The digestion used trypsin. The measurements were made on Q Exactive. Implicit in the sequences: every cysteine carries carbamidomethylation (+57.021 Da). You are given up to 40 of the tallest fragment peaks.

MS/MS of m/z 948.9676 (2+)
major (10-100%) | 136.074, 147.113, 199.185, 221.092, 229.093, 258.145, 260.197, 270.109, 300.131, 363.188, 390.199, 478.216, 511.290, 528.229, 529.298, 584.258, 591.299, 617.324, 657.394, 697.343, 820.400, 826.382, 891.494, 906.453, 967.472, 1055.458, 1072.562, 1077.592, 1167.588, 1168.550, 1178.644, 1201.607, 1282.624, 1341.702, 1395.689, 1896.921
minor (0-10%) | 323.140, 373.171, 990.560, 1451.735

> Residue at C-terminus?
Lysine, K.

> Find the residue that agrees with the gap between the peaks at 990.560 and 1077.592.
The two peaks differ by 87.032; this matches serine (S), residue mass 87.032.

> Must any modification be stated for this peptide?
No reportable modification.

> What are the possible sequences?
YGMGFYTSVAYKPGDLK
Match confidence: high
Also possible: none in contention

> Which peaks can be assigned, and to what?
imm. Y 136.074
y1 147.113
b2 221.092
int(SVA) 258.145
y2 260.197
int(PGD) 270.109
y5-H2O 511.290
y5 529.298
y6 657.394
y8 891.494
y9 990.560
y10 1077.592
y11 1178.644
y12 1341.702
p 1896.921
Probable second peptide in the scan: NNAFHIEGGDILNINEK/2 at m/z 949.47, with b2 229.093, b3 300.131, y3 390.199, b5 584.258, y5 617.324, b6 697.343, b7 826.382, b10 1055.458, y10 1072.562, y11 1201.607